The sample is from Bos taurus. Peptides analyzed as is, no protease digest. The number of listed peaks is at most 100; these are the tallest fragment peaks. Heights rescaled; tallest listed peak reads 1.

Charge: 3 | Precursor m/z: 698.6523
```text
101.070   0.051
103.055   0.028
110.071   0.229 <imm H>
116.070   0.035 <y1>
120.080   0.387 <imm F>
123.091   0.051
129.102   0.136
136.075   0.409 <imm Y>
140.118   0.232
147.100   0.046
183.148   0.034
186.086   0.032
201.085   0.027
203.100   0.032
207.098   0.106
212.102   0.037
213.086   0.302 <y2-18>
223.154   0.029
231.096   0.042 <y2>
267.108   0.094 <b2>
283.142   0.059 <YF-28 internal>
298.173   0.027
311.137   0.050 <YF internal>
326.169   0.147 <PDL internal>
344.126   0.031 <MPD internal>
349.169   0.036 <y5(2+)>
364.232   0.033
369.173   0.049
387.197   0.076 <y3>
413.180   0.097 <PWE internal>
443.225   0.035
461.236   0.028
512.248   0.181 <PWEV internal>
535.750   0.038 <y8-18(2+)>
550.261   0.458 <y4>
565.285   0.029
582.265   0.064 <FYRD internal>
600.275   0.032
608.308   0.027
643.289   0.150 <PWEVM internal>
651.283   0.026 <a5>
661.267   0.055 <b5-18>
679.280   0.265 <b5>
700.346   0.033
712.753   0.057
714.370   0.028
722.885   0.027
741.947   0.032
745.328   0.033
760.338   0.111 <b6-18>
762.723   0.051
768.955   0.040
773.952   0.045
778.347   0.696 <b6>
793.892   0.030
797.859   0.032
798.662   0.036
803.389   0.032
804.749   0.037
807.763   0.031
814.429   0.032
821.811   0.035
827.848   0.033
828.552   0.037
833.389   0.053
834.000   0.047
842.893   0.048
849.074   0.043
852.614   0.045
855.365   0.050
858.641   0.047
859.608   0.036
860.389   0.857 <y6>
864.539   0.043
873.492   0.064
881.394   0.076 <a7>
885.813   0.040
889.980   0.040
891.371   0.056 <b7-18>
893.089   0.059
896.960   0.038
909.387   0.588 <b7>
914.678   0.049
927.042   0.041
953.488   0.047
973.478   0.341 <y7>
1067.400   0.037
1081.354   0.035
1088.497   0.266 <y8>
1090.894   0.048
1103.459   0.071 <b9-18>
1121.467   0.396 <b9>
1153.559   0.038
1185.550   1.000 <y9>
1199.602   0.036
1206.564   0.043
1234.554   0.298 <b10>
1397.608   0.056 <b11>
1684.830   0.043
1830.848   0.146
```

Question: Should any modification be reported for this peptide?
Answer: The answer is no.

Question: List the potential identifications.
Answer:
- EHPWEVMPDLYFYRDP, very high